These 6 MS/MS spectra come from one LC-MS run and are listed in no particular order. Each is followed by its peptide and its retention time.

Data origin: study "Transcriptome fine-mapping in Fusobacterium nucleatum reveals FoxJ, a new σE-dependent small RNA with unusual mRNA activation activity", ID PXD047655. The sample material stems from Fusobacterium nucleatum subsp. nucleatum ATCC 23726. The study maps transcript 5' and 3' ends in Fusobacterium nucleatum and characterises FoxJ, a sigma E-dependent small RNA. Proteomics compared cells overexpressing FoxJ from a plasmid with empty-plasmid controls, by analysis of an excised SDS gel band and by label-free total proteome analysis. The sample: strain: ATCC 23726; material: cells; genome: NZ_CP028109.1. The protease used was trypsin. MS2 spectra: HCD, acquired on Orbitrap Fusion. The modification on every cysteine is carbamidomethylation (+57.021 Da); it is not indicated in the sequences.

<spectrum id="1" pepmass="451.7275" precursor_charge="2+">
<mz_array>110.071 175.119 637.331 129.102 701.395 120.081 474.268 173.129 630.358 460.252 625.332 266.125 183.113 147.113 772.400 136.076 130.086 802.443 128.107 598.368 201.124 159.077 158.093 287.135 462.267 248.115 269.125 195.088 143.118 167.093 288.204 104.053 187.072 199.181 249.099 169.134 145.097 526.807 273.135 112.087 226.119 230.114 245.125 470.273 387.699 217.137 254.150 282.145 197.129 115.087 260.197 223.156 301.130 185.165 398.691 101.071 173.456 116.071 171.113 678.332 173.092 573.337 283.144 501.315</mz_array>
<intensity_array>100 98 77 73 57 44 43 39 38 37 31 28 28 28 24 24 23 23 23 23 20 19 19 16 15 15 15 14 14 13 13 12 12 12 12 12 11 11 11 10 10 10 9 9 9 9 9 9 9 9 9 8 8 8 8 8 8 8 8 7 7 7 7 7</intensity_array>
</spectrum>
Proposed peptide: AGHYGLER, 0.98
Identified fragments:
175.119 → y1
474.268 → y4
637.331 → y5
387.699 → y6^2
266.125 → b3
158.093 → y1-NH3
287.135 → y2-NH3
248.115 → b3-H2O
101.071 → a2
110.071 → imm. H
112.087 → imm. R-NH3
136.076 → imm. Y
Retention time: 45.5 min

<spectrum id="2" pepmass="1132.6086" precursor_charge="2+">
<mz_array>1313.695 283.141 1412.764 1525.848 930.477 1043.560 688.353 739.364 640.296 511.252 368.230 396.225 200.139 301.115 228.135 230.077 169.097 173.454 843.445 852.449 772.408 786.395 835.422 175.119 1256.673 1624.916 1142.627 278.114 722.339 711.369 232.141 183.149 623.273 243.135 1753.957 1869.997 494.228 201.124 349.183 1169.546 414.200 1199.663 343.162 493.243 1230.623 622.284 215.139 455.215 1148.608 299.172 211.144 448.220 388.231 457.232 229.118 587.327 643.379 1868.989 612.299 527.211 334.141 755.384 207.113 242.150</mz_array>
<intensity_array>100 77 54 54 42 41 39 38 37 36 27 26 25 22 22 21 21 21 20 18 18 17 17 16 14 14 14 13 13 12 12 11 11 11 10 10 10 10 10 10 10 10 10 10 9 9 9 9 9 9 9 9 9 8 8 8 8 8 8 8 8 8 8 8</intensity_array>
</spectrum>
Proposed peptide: PANIDEVIVGNVLSAGQAQGVGR, 0.99
Identified fragments:
175.119 → y1
232.141 → y2
388.231 → y4
587.327 → y6
772.408 → y8
843.445 → y9
930.477 → y10
1043.560 → y11
1142.627 → y12
1256.673 → y13
1313.695 → y14
1412.764 → y15
1525.848 → y16
1624.916 → y17
1753.957 → y18
1868.989 → y19
169.097 → b2
283.141 → b3
396.225 → b4
511.252 → b5
640.296 → b6
739.364 → b7
852.449 → b8
755.384 → y8-NH3
493.243 → b5-H2O
494.228 → b5-NH3
622.284 → b6-H2O
623.273 → b6-NH3
722.339 → b7-NH3
835.422 → b8-NH3
368.230 → a4
612.299 → a6
711.369 → a7
200.139 → internal NI-CO
201.124 → internal LS
228.135 → internal NI
229.118 → internal ID
299.172 → internal ANI
343.162 → internal NID
414.200 → internal ANID
457.232 → internal IDEV
1869.997 → y19 isotope
Retention time: 114.9 min

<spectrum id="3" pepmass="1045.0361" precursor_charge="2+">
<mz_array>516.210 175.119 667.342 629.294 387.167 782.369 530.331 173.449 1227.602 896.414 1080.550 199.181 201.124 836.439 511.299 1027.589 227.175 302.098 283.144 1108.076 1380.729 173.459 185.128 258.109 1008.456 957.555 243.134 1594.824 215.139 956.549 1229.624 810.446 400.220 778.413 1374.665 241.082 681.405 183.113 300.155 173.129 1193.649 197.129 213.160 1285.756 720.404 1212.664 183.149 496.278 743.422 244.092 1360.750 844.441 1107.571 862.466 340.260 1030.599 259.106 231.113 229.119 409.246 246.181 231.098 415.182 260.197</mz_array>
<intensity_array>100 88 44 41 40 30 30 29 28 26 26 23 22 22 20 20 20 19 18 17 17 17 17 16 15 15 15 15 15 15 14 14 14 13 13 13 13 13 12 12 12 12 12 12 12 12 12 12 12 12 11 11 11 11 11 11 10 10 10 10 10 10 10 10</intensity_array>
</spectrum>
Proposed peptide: KVTEGSLFFAINN(+0.98)GNSYVK, 0.99
Identified fragments:
246.181 → y2
409.246 → y3
496.278 → y4
667.342 → y6
782.369 → y7
896.414 → y8
1227.602 → y11
1374.665 → y12
862.466 → b8
1193.649 → b11
Retention time: 96.3 min

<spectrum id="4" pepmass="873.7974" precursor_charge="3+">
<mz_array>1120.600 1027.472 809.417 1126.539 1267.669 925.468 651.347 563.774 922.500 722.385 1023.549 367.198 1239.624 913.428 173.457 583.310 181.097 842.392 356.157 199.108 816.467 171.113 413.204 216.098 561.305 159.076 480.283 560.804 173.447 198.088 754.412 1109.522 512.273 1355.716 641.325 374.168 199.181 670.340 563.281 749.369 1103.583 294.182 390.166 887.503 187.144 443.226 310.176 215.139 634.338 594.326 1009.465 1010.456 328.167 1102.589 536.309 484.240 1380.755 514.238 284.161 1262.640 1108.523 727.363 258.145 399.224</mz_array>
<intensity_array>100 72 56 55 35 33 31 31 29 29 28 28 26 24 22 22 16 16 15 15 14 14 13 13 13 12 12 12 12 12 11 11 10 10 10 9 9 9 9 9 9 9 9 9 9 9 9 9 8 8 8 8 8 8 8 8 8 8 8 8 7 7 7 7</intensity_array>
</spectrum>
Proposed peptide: APLSDVSGN(+0.98)ANVLIFPTLSAGNIGYK, 0.98
Identified fragments:
310.176 → y2
367.198 → y3
480.283 → y4
594.326 → y5
651.347 → y6
722.385 → y7
809.417 → y8
922.500 → y9
1023.549 → y10
512.273 → y10^2
1120.600 → y11
560.804 → y11^2
1267.669 → y12
634.338 → y12^2
1380.755 → y13
484.240 → b5
583.310 → b6
670.340 → b7
727.363 → b8
842.392 → b9
913.428 → b10
1027.472 → b11
1126.539 → b12
1239.624 → b13
1102.589 → y11-H2O
1103.583 → y11-NH3
1009.465 → b11-H2O
1108.523 → b12-H2O
1109.522 → b12-NH3
159.076 → internal SA
171.113 → internal IG
181.097 → internal PT-H2O
187.144 → internal TL-CO
198.088 → internal SAG-H2O
199.108 → internal PT
215.139 → internal TL
216.098 → internal SAG
399.224 → internal PTLS
413.204 → internal PLSD
561.305 → y11^2 isotope
Retention time: 118.5 min

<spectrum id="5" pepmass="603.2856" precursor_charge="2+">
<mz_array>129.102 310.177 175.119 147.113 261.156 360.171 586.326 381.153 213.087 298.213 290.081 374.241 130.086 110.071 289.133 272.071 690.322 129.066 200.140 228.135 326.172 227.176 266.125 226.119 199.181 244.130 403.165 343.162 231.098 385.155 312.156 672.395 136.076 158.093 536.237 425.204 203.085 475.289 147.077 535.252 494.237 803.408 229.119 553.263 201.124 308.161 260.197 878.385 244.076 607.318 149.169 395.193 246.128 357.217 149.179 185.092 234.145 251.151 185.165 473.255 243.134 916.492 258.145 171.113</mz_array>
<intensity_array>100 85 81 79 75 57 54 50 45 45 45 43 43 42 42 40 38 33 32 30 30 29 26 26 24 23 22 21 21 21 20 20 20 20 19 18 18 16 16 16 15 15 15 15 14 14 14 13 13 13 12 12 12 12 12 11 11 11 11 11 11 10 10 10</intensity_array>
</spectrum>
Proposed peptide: ECLIHQN(+0.98)YK, 0.99
Identified fragments:
147.113 → y1
310.177 → y2
425.204 → y3
553.263 → y4
690.322 → y5
803.408 → y6
916.492 → y7
290.081 → b2
403.165 → b3
129.102 → y1-H2O
130.086 → y1-NH3
535.252 → y4-H2O
536.237 → y4-NH3
272.071 → b2-H2O
385.155 → b3-H2O
878.385 → b7-H2O
381.153 → internal HQN(+0.98)
494.237 → internal IHQN(+0.98)
110.071 → imm. H
136.076 → imm. Y
Retention time: 46.8 min

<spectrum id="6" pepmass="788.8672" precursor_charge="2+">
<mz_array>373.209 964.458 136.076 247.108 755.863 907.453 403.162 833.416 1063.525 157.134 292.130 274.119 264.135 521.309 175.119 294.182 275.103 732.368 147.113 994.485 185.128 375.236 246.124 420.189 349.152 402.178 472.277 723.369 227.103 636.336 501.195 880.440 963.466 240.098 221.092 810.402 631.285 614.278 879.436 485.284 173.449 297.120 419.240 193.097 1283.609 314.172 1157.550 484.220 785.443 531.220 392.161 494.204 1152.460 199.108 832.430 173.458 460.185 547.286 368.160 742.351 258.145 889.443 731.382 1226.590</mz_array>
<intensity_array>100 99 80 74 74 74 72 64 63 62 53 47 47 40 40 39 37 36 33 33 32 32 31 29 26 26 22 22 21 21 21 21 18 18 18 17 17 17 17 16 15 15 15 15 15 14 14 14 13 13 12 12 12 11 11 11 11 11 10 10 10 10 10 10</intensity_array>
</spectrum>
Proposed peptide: QYQYSPSSN(+0.98)NIFK, 0.95
Identified fragments:
147.113 → y1
294.182 → y2
521.309 → y4
636.336 → y5
723.369 → y6
810.402 → y7
907.453 → y8
994.485 → y9
1157.550 → y10
292.130 → b2
420.189 → b3
889.443 → y8-H2O
274.119 → b2-H2O
275.103 → b2-NH3
402.178 → b3-H2O
403.162 → b3-NH3
1152.460 → b10-H2O
264.135 → a2
501.195 → internal PSSN(+0.98)N
614.278 → internal PSSN(+0.98)NI
136.076 → imm. Y
Retention time: 72.7 min